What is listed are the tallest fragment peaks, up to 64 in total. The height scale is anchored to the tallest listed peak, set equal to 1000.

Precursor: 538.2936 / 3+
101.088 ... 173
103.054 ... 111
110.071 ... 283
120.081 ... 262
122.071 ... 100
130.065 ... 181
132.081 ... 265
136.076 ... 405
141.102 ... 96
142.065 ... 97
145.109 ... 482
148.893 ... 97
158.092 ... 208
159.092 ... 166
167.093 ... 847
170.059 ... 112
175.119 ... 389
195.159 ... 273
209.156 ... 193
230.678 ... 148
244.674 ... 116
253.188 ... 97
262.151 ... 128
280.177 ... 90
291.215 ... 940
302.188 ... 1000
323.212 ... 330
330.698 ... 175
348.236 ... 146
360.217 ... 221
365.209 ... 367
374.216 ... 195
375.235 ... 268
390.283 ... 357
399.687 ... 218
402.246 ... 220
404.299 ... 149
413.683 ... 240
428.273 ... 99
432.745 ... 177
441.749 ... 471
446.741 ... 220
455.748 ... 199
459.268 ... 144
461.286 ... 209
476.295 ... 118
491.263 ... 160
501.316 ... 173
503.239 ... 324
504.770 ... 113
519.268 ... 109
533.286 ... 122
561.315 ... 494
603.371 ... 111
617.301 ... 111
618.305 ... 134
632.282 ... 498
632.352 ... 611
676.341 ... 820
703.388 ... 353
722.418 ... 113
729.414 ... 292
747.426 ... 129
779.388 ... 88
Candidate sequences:
1. (itraq4)-K(itraq4)ADGSYAAWLSR (confidence 0.99)
Precursor error: -1.4 ppm
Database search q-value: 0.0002
Order not fixed by the main ion series: none
Assignments:
136.076  immonium Y
145.109  tag ion
158.092  y(1)-17
159.092  immonium W
175.119  y(1)
209.156  b(1)^2+
244.674  b(2)^2+
262.151  y(2)
302.188  b(3)^2+
330.698  b(4)^2+
365.209  b(5)-18^2+
374.216  b(5)^2+
375.235  y(3)
446.741  b(6)-18^2+
455.748  b(6)^2+
491.263  b(7)^2+
561.315  y(4)
603.371  b(3)
632.352  y(5)
703.388  y(6)
729.414  b(5)-18
747.426  b(5)

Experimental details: Origin (species): Homo sapiens. Recorded for this sample: material: brain vessel tissue; groups in itraq mix: control and three intracranial aneurysm subgroups (pooled). Digest: trypsin. Spectra were recorded on LTQ Orbitrap using HCD fragmentation.